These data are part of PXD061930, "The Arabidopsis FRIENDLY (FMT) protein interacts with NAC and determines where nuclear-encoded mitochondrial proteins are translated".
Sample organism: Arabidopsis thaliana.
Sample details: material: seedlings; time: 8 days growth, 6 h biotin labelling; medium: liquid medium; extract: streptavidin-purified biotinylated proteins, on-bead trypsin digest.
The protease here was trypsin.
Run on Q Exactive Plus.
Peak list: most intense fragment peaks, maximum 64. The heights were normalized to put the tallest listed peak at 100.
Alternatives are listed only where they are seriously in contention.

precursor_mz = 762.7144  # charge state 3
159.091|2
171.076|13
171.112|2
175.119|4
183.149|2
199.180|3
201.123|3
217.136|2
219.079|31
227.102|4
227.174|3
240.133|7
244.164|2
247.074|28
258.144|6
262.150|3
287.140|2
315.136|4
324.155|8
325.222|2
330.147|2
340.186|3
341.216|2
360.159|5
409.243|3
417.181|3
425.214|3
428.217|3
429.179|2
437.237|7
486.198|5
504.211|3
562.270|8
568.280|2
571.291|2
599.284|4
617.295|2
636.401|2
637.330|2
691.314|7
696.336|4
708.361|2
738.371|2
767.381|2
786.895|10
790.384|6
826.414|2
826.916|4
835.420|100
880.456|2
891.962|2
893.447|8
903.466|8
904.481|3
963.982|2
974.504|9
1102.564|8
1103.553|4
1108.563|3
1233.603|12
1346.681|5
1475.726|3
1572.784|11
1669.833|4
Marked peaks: {"y1+ +R": 175.12, "y2+ +S": 262.15, "y3+ +Y": 425.21, "y4+ +H": 562.27, "y5+ +E": 691.31, "y6+ +V": 790.38, "y7+ +L": 903.47, "y8+ +A": 974.50, "y9+ +Q": 1102.56, "y10+ +M": 1233.60, "y11+ +I": 1346.68, "y12+ +E": 1475.73, "y12++": 738.37, "y13+ +P": 1572.78, "y13++": 786.90, "y14+ +P": 1669.83, "y14++": 835.42, "y15++ +L": 891.96, "y17++ +GS": 963.98, "b2+ +DM": 247.07, "b3+ +L": 360.16, "b4+ +G": 417.18, "b5+ +S": 504.21, "b6+ +L": 617.30, "y14-H2O++": 826.41, "b5-H2O+": 486.20, "b6-H2O+": 599.28, "b7-H2O+": 696.34, "a2+": 219.08, "LG internal": 171.11, "SL internal": 201.12, "PE internal": 227.10, "LGS-H2O internal": 240.13, "LGS internal": 258.14, "PPE internal": 324.16, "PEI internal": 340.19, "LPPE internal": 437.24, "PPEIM internal": 568.28, "y14-H2O++ isotope": 826.92}
Leading candidate: DMLGSLPPEIMQALVEHYSR
Confidence: near certain
PTMs: none | Share of listed intensity explained: 82% | Precursor neutral mass: 2285.121 Da